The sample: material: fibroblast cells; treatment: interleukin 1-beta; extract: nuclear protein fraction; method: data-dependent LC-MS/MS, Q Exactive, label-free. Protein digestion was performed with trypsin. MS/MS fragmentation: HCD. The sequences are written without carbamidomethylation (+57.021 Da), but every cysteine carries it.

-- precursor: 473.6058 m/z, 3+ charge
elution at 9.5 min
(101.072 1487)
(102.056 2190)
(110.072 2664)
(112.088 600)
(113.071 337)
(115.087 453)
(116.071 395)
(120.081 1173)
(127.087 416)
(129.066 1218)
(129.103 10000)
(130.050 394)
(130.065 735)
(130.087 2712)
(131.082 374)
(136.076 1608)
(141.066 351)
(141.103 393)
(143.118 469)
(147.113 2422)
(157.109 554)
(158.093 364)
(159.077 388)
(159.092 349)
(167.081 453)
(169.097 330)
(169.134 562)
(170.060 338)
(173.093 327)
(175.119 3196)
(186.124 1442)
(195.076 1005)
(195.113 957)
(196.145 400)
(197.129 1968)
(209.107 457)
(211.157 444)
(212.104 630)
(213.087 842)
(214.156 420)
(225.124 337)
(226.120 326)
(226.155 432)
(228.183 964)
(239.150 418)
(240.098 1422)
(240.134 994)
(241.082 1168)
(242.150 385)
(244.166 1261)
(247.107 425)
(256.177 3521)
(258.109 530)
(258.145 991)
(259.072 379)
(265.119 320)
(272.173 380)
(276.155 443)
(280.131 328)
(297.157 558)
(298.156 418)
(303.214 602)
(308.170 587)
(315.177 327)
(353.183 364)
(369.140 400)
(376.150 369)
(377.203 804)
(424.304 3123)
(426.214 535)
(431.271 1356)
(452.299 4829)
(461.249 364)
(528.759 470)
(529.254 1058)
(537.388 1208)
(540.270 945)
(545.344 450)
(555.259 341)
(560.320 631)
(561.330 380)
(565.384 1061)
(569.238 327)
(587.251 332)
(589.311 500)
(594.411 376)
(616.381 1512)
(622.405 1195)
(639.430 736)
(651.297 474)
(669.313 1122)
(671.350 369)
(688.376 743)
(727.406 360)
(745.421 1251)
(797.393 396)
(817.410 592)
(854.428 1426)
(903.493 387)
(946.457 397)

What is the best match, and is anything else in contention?
RVPVLGKEYTEK
ID confidence: 99%
Competing matches: -

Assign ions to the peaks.
102.056  E immonium
112.088  R-NH3 immonium
129.103  y1-H2O
130.087  y1-NH3
136.076  Y immonium
147.113  y1
228.183  a2
239.150  b2-NH3
256.177  b2
258.145  y2-H2O
276.155  y2
377.203  y3
424.304  a4
431.271  b8-H2O++
452.299  b4
537.388  a5
540.270  y4
565.384  b5
594.411  a6
622.405  b6
651.297  y5-H2O
669.313  y5
854.428  y7
Looks chimeric with: QLEM(ox)SAEAERLK [z=3] - b2 242.150, y4 545.344, y5 616.381, y6 745.421, y8 903.493